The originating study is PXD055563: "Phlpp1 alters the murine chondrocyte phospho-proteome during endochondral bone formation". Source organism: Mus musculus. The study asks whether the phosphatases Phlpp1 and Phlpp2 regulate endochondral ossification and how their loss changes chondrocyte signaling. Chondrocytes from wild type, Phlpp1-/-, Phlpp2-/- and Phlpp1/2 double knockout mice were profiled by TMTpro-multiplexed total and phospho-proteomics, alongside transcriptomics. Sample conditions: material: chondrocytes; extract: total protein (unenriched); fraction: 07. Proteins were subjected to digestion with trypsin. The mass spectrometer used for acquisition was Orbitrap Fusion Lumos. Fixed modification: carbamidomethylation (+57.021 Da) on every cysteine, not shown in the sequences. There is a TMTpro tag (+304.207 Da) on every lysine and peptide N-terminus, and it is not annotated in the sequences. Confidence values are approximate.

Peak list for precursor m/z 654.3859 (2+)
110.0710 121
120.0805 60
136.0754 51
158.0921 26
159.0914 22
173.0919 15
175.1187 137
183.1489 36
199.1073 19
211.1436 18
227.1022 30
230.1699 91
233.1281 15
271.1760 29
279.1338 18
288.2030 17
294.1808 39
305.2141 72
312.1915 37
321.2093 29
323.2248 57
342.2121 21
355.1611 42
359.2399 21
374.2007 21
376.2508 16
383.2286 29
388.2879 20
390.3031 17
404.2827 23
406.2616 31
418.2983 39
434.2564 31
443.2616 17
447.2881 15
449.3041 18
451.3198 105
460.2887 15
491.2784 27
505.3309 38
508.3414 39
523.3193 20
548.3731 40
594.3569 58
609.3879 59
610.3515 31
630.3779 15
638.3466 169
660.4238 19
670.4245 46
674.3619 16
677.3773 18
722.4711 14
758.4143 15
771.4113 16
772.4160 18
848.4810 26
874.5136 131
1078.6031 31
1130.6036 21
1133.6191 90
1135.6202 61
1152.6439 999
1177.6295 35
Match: EGFPITAIR
Probability correct: 0.65
Also possible: EGFPITALR (0.35)
Leucine and isoleucine cannot be told apart here.
Neutral mass: 1306.757 Da
Marked peaks (best match):
120.0805  F immonium
158.0921  y1-NH3
175.1187  y1
271.1760  y2-NH3
288.2030  y2
294.1808  internal PIT-H2O
305.2141  cleaved tag
312.1915  internal PIT
342.2121  y3-NH3
359.2399  y3
383.2286  internal PITA
406.2616  a1
434.2564  b1
443.2616  y4-NH3
460.2887  y4
491.2784  b2
610.3515  a3
638.3466  b3
670.4245  y6
848.4810  b5
874.5136  y8